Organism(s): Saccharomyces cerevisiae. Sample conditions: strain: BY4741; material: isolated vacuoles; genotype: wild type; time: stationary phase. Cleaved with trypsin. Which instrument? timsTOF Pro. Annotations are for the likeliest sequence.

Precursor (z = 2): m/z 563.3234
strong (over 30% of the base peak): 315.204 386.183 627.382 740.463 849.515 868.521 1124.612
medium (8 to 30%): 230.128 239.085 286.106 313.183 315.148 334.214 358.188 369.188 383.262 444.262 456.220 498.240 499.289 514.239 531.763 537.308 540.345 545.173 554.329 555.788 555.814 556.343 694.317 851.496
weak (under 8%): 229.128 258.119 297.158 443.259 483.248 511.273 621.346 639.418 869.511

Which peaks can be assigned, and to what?
740.463: y7, 627.382: y6, 868.521: y8, 315.204: y3, 386.183: b3, 556.343: y5, 230.128: a2, 358.188: a3, 313.183: int QIA, 851.496: y8-17, 443.259: y4, 258.119: b2

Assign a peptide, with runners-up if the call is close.
AWQIALQPAK [very high, 99%]

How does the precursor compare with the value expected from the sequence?
Error in ppm: -1.8 (calculated m/z 563.3244).

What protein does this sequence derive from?
ER membrane protein complex subunit 4 (EMC4, P53073), residues 73 to 82.